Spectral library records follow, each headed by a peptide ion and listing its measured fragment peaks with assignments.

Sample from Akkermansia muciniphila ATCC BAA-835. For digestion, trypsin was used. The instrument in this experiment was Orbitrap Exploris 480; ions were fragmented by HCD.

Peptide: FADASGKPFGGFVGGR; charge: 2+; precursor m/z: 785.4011
101.071 (33)
104.053 (47)
120.081 (117) = imm F
129.102 (218)
136.076 (73)
175.119 (44) = y1
186.123 (87) = internal-GK
191.118 (50) = a2
219.113 (52) = b2
273.119 (32)
273.156 (59) = internal-SGK
289.162 (37) = y3
334.140 (173) = b3
403.161 (29)
405.177 (53) = b4
474.198 (30) = b5-H2O
492.208 (47) = b5
522.307 (36)
549.230 (34) = b6
583.310 (29) = y12^2
618.827 (60) = y13^2
649.343 (62) = y7
659.363 (50)
676.342 (54) = y14^2
677.329 (66) = b7
711.860 (36) = y15^2
776.887 (34) = prec-NH3^2
790.405 (41)
796.412 (44) = y8
861.441 (52)
876.445 (31) = y9-NH3
893.463 (1000) = y9
989.502 (40)
1021.560 (43) = y10
1060.542 (36)
1061.543 (41)
1078.580 (109) = y11
1165.612 (99) = y12
1246.599 (33)
1247.597 (37)
Probability correct: 0.90

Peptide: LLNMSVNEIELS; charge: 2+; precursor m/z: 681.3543
101.071 (191)
102.055 (697) = imm E
106.050 (307) = y1
110.071 (280)
120.081 (461)
129.102 (842)
136.076 (205)
159.113 (154)
175.118 (221)
197.129 (189)
199.181 (430) = a2
201.124 (167) = y2-H2O
215.139 (426) = internal-EI-CO
219.133 (869) = y2
227.175 (303) = b2
243.134 (471) = internal-EI
244.092 (280) = internal-NE
312.155 (148)
341.218 (500) = b3
357.177 (262) = internal-NEI
430.194 (201) = internal-SVNE
486.219 (212) = internal-NEIE
599.303 (142)
635.309 (209)
640.353 (256) = b6-H2O
650.360 (221)
658.364 (147) = b6
672.332 (149)
755.377 (161) = b7-NH3
772.411 (269) = b7
778.446 (142)
788.375 (154)
883.436 (216) = b8-H2O
884.418 (434) = b8-NH3
901.446 (1000) = b8
997.503 (162) = b9-NH3
1013.470 (141)
1014.531 (180) = b9
1126.557 (146) = b10-NH3
1143.571 (177) = b10
Probability correct: 0.99